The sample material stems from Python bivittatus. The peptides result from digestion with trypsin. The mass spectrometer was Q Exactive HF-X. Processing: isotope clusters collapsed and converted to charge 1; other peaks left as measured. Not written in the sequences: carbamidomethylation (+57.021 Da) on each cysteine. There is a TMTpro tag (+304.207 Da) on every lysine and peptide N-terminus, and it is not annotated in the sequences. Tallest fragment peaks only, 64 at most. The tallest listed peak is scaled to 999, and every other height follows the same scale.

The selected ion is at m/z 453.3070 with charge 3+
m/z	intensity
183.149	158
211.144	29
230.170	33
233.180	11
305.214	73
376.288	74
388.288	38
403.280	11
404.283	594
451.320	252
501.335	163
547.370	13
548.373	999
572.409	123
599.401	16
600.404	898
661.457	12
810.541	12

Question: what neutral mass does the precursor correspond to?
The value is 1356.899 Da, the product of (m/z − 1.00728) and 3.

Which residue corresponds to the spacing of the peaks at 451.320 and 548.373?
The match is proline (P): gap 97.053, residue mass 97.053.

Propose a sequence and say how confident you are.
VPVPIPK, probability 0.99

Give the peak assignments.
183.149	int. PI-CO
211.144	int. PI
305.214	whole tag
376.288	a1+
404.283	b1+
451.320	y1+
501.335	b2+
548.373	y2+
572.409	a3+
600.404	b3+
661.457	y3+
810.541	b5+